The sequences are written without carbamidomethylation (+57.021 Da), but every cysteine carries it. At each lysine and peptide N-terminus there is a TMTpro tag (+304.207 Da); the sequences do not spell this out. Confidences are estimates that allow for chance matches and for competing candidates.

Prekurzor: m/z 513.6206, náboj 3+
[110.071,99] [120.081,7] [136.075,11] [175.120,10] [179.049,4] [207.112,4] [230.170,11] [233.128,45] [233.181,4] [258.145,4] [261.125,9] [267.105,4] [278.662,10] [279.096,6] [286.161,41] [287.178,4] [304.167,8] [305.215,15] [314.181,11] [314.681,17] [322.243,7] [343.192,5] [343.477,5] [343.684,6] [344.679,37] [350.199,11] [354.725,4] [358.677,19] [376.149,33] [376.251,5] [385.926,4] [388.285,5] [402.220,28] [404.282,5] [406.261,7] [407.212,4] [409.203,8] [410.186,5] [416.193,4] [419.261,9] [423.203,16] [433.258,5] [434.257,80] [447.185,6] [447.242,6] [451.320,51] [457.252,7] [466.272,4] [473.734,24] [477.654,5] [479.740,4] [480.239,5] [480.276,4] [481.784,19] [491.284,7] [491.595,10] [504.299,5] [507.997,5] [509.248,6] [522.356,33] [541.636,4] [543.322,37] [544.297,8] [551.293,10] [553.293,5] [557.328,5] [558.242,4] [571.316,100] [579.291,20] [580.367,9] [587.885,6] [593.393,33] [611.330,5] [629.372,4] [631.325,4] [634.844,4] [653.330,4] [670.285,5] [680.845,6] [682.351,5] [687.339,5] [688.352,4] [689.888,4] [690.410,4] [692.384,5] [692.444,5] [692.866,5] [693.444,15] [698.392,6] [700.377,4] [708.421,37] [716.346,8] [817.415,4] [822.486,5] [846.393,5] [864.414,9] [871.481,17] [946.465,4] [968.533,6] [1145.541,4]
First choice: EHPYDAAK
Match confidence: 0.99
PTMs: only the fixed ones; Theoretical neutral mass: 1537.8386 Da; Matched intensity: 56%; Bond coverage: 7 of 7; Protein: V-type proton ATPase subunit F (ATP6V1F, Q16864); Residues: 95-102; Precursor neutral mass: 1537.840 Da
Matched peaks: 110.071 = imm H | 136.075 = imm Y | 233.128 = int PY-CO | 261.125 = int PY | 279.096 = int YD | 286.161 = b2²⁺ | 305.215 = tag ion | 376.149 = int PYD | 406.261 = a1 | 407.212 = b4-H2O²⁺ | 434.257 = b1 | 447.185 = int PYDA | 451.320 = y1 | 473.734 = b5²⁺ | 509.248 = b6²⁺ | 522.356 = y2 | 543.322 = a2 | 544.297 = y7-H2O²⁺ | 571.316 = b2 | 593.393 = y3 | 690.410 = y4-H2O | 708.421 = y4 | 871.481 = y5 | 946.465 = b5 | 968.533 = y6

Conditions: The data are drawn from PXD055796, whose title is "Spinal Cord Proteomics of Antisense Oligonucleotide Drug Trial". In terms of species, the sample is from Homo sapiens. Sample conditions: run type: fraction series; material: spinal cord tissue; extract: high-pH reversed-phase peptide fraction; fraction: 62. Protease used: trypsin. Setup: Orbitrap Astral, HCD.